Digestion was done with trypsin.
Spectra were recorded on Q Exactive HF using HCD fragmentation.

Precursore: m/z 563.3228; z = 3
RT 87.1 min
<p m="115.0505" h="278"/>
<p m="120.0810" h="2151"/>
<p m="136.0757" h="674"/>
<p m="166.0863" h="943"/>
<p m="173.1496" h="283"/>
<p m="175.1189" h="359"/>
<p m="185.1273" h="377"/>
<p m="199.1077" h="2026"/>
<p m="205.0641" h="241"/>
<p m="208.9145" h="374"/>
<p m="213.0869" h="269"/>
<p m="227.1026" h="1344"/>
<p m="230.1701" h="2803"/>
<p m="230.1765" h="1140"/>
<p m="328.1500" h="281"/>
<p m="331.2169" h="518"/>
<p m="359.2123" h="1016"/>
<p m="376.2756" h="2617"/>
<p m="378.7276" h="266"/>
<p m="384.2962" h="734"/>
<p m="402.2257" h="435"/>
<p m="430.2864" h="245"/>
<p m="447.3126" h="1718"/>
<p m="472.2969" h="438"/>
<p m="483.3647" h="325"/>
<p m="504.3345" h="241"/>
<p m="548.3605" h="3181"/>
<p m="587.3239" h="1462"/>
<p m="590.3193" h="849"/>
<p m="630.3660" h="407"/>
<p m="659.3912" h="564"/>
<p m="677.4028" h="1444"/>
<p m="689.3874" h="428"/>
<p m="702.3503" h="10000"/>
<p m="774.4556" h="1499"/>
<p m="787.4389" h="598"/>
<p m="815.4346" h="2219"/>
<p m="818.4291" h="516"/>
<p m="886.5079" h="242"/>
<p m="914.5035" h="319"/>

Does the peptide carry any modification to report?
Yes. Present: a TMT 6/10/11-plex tag on the N-terminus and a TMT 6/10/11-plex tag on K11.

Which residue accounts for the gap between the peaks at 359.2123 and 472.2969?
A residue mass of 113.0841, that of leucine or isoleucine (L/I), matches the observed gap of 113.0846.

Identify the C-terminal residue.
It is lysine (K).

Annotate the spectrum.
376.2756 y1
447.3126 y2
548.3605 y3
677.4028 y4
774.4556 y5
359.2123 b1
472.2969 b2
587.3239 b3
702.3503 b4
815.4346 b5
914.5035 b6
430.2864 y2-NH3
659.3912 y4-H2O
378.7276 y5-H2O++
331.2169 a1
787.4389 a5
886.5079 a6
199.1077 internal PE-CO
227.1026 internal PE
328.1500 internal PET
230.1701 cleaved tag

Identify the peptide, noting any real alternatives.
  [TMT6plex]-ELDDLVPETAK[TMT6plex] - 0.99

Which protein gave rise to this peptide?
Isoform 2 of SWI/SNF complex subunit SMARCC2 (SMARCC2, Q8TAQ2-2), residues 566 to 576.